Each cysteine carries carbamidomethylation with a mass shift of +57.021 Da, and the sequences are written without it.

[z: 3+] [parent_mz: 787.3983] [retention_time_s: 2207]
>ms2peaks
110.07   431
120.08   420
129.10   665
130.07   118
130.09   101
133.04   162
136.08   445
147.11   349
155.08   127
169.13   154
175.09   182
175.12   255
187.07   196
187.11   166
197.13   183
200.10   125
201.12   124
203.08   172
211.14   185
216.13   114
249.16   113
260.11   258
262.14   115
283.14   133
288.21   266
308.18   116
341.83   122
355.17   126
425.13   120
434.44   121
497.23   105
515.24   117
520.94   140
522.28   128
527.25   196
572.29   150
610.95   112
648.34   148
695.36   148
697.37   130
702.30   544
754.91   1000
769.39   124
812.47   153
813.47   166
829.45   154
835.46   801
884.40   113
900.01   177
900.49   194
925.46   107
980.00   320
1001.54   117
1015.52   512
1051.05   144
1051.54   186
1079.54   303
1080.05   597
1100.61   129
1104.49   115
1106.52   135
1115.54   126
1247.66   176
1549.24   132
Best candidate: MAGAACEPVARPSLTSISSGELR 90%
Mods: only the fixed ones; Precursor neutral mass: 2359.173 Da; Residues whose order the peaks leave open: M1-A2, C6-E7, P8-I17, S18-E21
Peak annotations: 133.04 is immonium C(cam), 175.09 is a2, 175.12 is y1, 200.10 is internal-AGA, 203.08 is b2, 260.11 is b3, 288.21 is y2, 648.34 is y6, 835.46 is y16(2+), 980.00 is y18(2+), 1015.52 is y19(2+), 1051.05 is y20(2+), 1079.54 is y21(2+), 1080.05 is y21(2+) iso1

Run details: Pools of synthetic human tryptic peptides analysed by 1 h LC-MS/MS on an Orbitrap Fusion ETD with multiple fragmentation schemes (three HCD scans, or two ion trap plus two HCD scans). Conditions of this sample: run type: standard. For these spectra the fragmentation method was HCD. The sample consists of synthetic peptides.